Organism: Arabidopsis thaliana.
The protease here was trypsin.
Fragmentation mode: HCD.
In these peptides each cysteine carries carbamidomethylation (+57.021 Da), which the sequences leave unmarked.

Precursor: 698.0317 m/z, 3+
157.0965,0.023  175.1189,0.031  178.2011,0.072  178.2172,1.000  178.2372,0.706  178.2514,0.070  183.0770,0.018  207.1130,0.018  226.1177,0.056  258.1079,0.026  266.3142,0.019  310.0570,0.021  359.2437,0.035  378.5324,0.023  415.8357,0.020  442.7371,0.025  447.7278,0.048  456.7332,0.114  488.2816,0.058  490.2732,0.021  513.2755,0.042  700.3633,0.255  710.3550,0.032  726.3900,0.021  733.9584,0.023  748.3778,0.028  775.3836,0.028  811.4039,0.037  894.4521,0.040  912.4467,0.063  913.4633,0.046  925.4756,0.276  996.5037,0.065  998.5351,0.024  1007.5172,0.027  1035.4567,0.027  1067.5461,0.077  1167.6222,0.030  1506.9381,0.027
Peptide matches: {"EAGIKFEHLAAPQPDEIAR": 0.99}
Mods: none | Molecular formula: C93H146N26O29 | Mass error: -0.8 ppm | Intensity explained: 35% | Bond coverage: 9 of 18 | Order not shown by the fragments: E1-G3, I4-H8, P12-Q13, P14-D15, I17-A18
Peak identities:
ion	m/z
y1+	175.1189
b2-H2O+	183.0770
b3+	258.1079
y3+	359.2437
b8-H2O++	447.7278
b8++	456.7332
y4+	488.2816
b9++	513.2755
y6+	700.3633
y7-NH3+	811.4039
b8-H2O+	894.4521
b8+	912.4467
y8+	925.4756
y9+	996.5037
b9-H2O+	1007.5172
y10+	1067.5461
b11+	1167.6222